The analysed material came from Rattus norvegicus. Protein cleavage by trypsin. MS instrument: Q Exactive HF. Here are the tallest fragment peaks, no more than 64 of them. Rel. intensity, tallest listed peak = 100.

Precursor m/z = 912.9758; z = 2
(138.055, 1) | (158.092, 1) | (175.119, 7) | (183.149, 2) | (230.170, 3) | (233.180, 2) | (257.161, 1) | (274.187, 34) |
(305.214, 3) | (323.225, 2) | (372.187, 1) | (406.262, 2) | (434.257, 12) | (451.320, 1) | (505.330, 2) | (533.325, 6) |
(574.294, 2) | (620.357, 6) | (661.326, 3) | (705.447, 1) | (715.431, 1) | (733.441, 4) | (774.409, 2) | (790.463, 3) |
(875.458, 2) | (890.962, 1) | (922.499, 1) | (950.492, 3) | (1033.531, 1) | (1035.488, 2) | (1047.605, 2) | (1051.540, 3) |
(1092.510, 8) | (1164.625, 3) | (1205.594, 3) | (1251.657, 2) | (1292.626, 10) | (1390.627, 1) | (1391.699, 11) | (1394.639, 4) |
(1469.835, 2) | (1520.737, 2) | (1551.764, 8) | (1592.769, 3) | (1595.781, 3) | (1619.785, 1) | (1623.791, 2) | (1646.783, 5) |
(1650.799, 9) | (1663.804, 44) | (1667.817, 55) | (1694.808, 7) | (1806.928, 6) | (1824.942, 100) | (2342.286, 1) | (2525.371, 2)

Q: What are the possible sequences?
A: [+304.2071]-EVSLGC[+57.0215]TLSGQDVR
Estimated probability: 99%
Other contenders: nothing close

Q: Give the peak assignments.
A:
  1824.94 parent
  274.19 y2
  434.26 b1
  1391.70 y13
  1292.63 y12
  1092.51 y10
  1551.76 b12
  175.12 y1
  533.33 b2
  620.36 b3
  733.44 b4
  1205.59 y11
  1164.63 b8
  1051.54 b7
  790.46 b5
  950.49 b6
  305.21 tag ion
  661.33 y6
  875.46 y8
  774.41 y7
  406.26 a1
  1251.66 b9
  1035.49 y9
  574.29 y5
  505.33 a2
  257.16 y2-NH3
  1033.53 b7-H2O
  715.43 b4-H2O
  372.19 y3-NH3
  705.45 a4
  922.50 a6
  158.09 y1-NH3

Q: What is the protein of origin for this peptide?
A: Beta-2-syntrophin (Sntb2, D3ZMX6), residues 470 to 483.

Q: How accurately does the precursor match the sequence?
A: Calculation gives m/z 912.9759, hence an error of -0.1 ppm.

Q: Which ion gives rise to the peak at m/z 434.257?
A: m/z 434.257 represents b1, namely the first residue (E), charge 1+.